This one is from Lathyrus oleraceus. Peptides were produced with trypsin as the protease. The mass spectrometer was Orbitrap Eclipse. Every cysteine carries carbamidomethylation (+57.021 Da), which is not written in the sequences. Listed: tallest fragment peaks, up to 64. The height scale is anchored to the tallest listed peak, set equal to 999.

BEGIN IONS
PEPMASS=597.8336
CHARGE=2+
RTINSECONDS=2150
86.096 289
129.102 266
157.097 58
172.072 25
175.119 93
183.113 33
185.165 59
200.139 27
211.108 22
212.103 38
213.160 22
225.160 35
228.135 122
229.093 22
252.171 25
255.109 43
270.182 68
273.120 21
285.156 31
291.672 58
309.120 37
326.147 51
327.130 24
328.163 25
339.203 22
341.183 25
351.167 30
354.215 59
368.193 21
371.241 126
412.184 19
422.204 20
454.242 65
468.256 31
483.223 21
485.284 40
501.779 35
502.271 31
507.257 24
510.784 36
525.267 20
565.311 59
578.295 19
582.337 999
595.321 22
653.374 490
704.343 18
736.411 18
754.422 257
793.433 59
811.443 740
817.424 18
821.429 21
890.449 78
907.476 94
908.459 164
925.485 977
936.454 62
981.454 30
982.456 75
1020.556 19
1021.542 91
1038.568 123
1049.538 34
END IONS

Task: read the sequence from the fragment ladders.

The precursor's neutral mass is 1193.653 Da, given m/z 597.8336 and charge 2+.

For the y series, read from the C-terminus and start from water plus a proton (19.018):
y1 175.119: +156.101 = R
y3 371.241: +196.122 = a gap that may be P + V (this step gives no order)
y4 485.284: +114.043 = N
y5 582.337: +97.053 = P
y6 653.374: +71.037 = A
y7 754.422: +101.048 = T
y8 811.443: +57.021 = G
y9 925.485: +114.042 = N
y10 1038.568: +113.083 = L/I
Delta (MH+ - last y): 156.09 = a gap that may be R, or G + V (this step gives no order)

b ladder, read from the N-terminal end, beginning with a proton (1.007):
b? 157.097: +156.090 = a gap that may be R, or G + V (this step gives no order)
b? 270.182: +113.085 = L/I
b? 1020.556: +750.374 = a gap, not read here
Last b ion to MH+ minus water: 156.09 = R

Sequence with mass gaps: [gap 156.090]LNGTAPN[gap 196.122]R. L stands for leucine or isoleucine, which have the same mass.

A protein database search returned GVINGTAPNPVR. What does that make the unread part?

156.090: GV, 156.090 by calculation
196.122: PV, 196.121 by calculation
Total: 1193.652 Da calculated, 1193.653 Da from the precursor.

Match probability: 99%
Peaks accounted for:
86.096 → imm L/I
129.102 → a(2)
157.097 → b(2)
172.072 → internal NG
175.119 → y(1)
185.165 → internal VI-CO
200.139 → internal IN-CO
212.103 → internal PN
213.160 → internal VI
228.135 → internal IN
252.171 → b(3)-H2O
255.109 → internal NGT-H2O
270.182 → b(3)
273.120 → internal NGT
285.156 → internal ING
354.215 → y(3)-NH3
371.241 → y(3)
454.242 → y(9)-H2O(2+)
468.256 → y(4)-NH3
485.284 → y(4)
510.784 → y(10)-H2O(2+)
525.267 → b(6)-NH3
565.311 → y(5)-NH3
582.337 → y(5)
595.321 → b(7)-H2O
653.374 → y(6)
736.411 → y(7)-H2O
754.422 → y(7)
793.433 → y(8)-H2O
811.443 → y(8)
907.476 → y(9)-H2O
908.459 → y(9)-NH3
925.485 → y(9)
1020.556 → b(11)
1021.542 → y(10)-NH3
1038.568 → y(10)